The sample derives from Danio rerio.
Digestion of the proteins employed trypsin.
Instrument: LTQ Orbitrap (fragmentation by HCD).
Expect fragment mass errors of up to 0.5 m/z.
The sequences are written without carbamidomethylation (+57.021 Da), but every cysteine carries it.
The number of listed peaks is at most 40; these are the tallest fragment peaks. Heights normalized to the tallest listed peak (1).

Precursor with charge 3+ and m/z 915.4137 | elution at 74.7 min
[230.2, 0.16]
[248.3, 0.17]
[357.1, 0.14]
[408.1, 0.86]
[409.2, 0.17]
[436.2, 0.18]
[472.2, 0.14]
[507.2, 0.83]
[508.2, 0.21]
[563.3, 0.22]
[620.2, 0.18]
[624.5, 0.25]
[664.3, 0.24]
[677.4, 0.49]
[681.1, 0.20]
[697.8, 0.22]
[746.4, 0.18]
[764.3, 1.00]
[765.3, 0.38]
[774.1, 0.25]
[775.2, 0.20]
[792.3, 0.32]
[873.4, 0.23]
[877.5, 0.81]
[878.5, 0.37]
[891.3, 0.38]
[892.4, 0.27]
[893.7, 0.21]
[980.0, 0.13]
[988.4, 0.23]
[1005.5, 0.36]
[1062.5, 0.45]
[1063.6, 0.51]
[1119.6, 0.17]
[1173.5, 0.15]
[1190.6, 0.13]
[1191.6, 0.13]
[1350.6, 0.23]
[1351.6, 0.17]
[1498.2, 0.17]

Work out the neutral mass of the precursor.
The expression (m/z − 1.00728) × 3 evaluates to 2743.219 Da.

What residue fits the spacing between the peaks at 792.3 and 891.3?
Observed difference: 99.0. Matching residue: valine (V). Residue mass: 99.1.

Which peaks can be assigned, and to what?
  248.3 y2 +TK
  408.1 y3 +C
  507.2 y4 +V
  620.2 y5 +I
  677.4 y6 +G
  764.3 y7 +S
  877.5 y8 +L
  1005.5 y9 +Q
  1062.5 y10 +G
  1190.6 y11 +Q
  1350.6 y12 +C
  563.3 b5
  664.3 b6 +T
  792.3 b7 +Q
  891.3 b8 +V
  697.8 b12^2
  1119.6 b20^2
  230.2 y2-H2O
  746.4 y7-H2O
  1173.5 y11-NH3
  873.4 b8-H2O
  988.4 y9-NH3 or b9-NH3
  409.2 y3+i
  508.2 y4+i
  765.3 y7+i
  878.5 y8+i
  892.4 b8+i
  1351.6 y12+i

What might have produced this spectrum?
{"TGPCFTQVNNQM(+15.99)CQGQLSGIVCTK": 0.99}

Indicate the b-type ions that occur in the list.
b5, b6, b7, b8, b12 and b20.

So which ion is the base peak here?
The peak at m/z 764.3 belongs to y7, i.e. the last 7 residues (SGIVCTK), charge 1+.

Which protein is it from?
Fibrillin-2b isoform X2 (fbn2b, A0AC58IF03), residues 182 to 205; it is shared, with other genes numbering 1.

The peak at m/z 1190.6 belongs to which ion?
The peak at m/z 1190.6 is assigned to y11, which represents the last 11 residues (QGQLSGIVCTK), charge 1+.